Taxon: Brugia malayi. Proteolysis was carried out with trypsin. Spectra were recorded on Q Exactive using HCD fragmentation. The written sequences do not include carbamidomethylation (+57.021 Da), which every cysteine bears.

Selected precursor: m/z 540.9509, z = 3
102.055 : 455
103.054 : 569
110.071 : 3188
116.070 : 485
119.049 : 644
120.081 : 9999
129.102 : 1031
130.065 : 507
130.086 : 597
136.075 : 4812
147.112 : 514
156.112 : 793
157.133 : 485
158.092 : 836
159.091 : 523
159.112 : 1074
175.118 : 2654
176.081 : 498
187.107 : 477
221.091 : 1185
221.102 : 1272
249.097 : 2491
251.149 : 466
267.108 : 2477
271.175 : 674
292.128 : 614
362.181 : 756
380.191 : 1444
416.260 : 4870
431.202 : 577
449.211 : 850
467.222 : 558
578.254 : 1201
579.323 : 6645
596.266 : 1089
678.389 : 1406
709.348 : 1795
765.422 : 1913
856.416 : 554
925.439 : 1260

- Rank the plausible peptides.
  EHLSEIFSVYGALR
How sure: 99%

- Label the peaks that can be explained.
  immonium F 120.08; y5 579.32; y4 416.26; immonium Y 136.08; immonium H 110.07; y1 175.12; b2-H2O 249.10; b2 267.11; y7 765.42; b6 709.35; b3 380.19; y6 678.39; b8-H2O 925.44; b5-H2O 578.25; int(YG) 221.09; b5 596.27; int(SV-CO) 159.11; b4-H2O 449.21; y1-NH3 158.09; b3-H2O 362.18; y2-NH3 271.18; int(YGA) 292.13; b4 467.22; b7 856.42; int(SV) 187.11; int(HL) 251.15; a1 102.06

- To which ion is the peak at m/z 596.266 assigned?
  Assignment for m/z 596.266: b5, i.e. the first 5 residues (EHLSE), charge 1+.

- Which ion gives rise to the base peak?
  The peak at m/z 120.081 belongs to immonium F, i.e. the immonium ion of phenylalanine.